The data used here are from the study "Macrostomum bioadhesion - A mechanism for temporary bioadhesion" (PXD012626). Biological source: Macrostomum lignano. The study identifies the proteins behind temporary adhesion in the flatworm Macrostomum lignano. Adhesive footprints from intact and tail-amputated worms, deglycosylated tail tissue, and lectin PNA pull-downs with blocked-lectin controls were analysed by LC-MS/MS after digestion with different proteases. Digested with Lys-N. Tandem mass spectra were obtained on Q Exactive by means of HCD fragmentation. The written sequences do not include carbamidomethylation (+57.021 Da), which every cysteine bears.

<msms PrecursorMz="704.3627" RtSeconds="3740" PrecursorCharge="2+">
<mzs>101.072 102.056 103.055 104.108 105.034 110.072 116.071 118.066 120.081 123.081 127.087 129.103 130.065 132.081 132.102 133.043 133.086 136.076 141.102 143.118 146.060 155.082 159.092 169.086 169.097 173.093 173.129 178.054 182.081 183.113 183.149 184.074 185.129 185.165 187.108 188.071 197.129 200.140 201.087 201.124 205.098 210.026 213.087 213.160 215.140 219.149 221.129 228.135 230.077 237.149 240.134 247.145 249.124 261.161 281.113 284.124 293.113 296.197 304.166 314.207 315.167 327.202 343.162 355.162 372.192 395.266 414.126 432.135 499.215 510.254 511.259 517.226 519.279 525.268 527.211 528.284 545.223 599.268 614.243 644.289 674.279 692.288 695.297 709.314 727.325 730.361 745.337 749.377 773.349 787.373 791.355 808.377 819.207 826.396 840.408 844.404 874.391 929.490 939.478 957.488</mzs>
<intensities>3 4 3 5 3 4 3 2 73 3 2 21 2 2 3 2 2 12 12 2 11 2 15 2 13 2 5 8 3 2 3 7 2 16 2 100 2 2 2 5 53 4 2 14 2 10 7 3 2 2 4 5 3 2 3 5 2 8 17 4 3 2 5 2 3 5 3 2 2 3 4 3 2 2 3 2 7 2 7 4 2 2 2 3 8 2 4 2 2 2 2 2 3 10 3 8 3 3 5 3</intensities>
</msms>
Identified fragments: 120.081 is imm(F), 205.098 is y1, 304.166 is y2, 185.165 is a2, 159.092 is imm(W), 213.160 is b2, 826.396 is b9-H2O, 844.404 is b9, 296.197 is b3-H2O, 395.266 is b4-H2O, 343.162 is int. DGGI, 939.478 is b10-H2O, 314.207 is b3, 228.135 is int. GGI, 957.488 is b10, 929.490 is a10, 730.361 is b7, 230.077 is int. DGG
Call: IVTVSDDGGIFVW 99%
Modifications: none
Molecular formula: C66H98N14O20
Monoisotopic mass: 1406.7082 Da
Mass error: +1.9 ppm
Cleavages seen: 7 of 12
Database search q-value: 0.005
Neutral mass: 1406.711 Da
Peptide ends: one end was not made by the enzyme
Stretches of unproven order: I1-V2, V4-D7